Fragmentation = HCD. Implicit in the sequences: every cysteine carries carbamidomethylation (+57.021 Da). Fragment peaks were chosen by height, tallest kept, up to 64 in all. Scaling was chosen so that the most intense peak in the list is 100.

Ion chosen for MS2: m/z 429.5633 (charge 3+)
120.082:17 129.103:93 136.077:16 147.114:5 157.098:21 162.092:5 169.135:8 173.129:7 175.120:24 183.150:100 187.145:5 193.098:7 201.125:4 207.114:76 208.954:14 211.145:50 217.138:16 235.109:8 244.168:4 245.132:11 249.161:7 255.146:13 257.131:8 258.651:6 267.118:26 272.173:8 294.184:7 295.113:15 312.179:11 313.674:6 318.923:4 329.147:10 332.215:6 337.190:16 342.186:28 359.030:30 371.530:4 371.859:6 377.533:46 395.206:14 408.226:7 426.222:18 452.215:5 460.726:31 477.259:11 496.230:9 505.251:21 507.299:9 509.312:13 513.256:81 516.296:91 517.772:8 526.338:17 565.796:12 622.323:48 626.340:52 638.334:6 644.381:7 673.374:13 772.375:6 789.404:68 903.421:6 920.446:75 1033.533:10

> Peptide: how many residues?
Number of residues: 11.

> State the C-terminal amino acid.
Arginine [R].

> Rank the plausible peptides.
GVPIMYISNHR [0.99]

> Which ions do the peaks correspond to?
183.150 (int PI-CO), 129.103 (a2), 513.256 (y4), 920.446 (y7), 789.404 (y6), 626.340 (y5), 211.145 (int PI), 377.533 (y9(3+)), 460.726 (y7(2+)), 342.186 (int PIM), 267.118 (int MY-CO), 175.120 (y1), 157.098 (b2), 505.251 (int PIMY), 426.222 (y3), 217.138 (int IM-CO), 136.077 (Y immonium), 295.113 (int MY), 395.206 (y6(2+)), 565.796 (y9(2+)), 245.132 (int IM), 312.179 (y2), 1033.533 (y8), 496.230 (y4-NH3), 257.131 (y4(2+)), 173.129 (int IS-CO), 772.375 (y6-NH3), 313.674 (y5(2+)), 903.421 (y7-NH3), 452.215 (y7-NH3(2+)), 201.125 (int IS)